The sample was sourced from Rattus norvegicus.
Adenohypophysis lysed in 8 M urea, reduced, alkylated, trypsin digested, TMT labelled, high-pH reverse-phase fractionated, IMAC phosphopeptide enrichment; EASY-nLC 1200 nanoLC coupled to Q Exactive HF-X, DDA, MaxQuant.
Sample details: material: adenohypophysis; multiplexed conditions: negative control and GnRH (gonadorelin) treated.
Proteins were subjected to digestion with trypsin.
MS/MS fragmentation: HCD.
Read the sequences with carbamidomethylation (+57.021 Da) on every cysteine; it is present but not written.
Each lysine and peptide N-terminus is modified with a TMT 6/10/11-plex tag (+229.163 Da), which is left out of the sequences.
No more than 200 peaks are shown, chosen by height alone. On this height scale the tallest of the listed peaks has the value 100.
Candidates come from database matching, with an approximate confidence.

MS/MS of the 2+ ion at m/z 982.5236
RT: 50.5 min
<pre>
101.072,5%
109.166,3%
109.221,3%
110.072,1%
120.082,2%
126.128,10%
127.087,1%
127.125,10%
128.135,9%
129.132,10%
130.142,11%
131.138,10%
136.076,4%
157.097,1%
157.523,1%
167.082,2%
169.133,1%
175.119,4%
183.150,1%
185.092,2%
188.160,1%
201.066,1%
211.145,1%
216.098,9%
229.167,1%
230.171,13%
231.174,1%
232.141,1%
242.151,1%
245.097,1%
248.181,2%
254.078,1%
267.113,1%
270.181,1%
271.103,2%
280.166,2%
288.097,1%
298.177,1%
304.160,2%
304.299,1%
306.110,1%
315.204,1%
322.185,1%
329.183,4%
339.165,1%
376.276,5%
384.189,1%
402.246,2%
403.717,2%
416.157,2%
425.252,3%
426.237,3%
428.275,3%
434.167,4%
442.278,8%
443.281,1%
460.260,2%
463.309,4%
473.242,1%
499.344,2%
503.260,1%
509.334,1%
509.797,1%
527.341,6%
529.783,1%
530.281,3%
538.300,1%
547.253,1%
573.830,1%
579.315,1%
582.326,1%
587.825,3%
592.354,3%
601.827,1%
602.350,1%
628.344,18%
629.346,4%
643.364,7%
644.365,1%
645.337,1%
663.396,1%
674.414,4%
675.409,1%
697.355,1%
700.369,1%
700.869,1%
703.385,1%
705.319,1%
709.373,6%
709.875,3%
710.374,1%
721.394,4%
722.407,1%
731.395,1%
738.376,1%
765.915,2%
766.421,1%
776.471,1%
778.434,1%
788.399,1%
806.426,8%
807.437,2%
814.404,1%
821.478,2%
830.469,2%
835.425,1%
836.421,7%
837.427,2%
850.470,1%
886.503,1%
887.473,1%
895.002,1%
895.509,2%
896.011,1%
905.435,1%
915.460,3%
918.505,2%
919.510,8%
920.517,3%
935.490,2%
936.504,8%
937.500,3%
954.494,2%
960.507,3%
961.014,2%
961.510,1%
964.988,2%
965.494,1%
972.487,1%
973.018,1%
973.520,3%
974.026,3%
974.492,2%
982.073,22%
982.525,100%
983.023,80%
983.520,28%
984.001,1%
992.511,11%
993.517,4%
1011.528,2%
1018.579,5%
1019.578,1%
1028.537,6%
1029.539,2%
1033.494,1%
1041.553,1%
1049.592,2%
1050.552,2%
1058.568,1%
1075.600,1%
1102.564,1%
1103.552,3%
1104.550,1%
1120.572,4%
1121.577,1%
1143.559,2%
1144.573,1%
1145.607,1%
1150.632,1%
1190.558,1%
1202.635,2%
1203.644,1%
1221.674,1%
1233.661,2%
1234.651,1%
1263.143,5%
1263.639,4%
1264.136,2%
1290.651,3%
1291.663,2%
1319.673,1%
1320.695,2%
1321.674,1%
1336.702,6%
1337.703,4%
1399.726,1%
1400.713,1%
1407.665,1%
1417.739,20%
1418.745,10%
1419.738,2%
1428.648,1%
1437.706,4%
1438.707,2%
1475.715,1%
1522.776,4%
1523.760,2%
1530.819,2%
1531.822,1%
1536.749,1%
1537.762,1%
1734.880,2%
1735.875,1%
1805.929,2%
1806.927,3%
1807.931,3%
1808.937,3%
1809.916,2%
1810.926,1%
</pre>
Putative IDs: {"PTVFFDITADGEPLGR": 0.99}
Formula: C87[13C]4H139N20[15N]O27
Error: +3.7 ppm
Explained intensity: 54%
Bonds covered: 12 of 15
Neutral mass: 1963.033 Da
Order not fixed by the main ion series: P1-T2, G11-E12, P13-L14
Interpreted peaks: {"982.525": "precursor 2+", "983.023": "precursor 2+ isotope", "983.520": "precursor 2+ 2nd isotope", "628.344": "y6", "230.171": "tag ion", "130.142": "tag reporter", "129.132": "tag reporter", "131.138": "tag reporter", "127.125": "tag reporter", "126.128": "tag reporter", "128.135": "tag reporter", "442.278": "y4", "936.504": "b6", "1336.702": "b10", "1028.537": "y10", "527.341": "b3", "1437.706": "y13", "175.119": "y1", "1522.776": "b12", "629.346": "y6 isotope", "1337.703": "b10 isotope", "674.414": "b4", "973.520": "precursor-H2O 2+", "428.275": "b2", "1290.651": "y12", "425.252": "y4-NH3", "937.500": "b6 isotope", "974.026": "precursor-H2O 2+ isotope", "915.460": "y9", "1029.539": "y10 isotope", "1049.592": "b7", "1438.707": "y13 isotope", "821.478": "b5", "1143.559": "y11", "499.344": "a3", "1011.528": "y10-NH3", "918.505": "b6-H2O", "1291.663": "y12 isotope", "120.082": "F immonium", "443.281": "y4 isotope", "1150.632": "b8", "814.404": "y8", "231.174": "tag ion isotope", "509.334": "b3-H2O", "1221.674": "b9", "232.141": "y2"}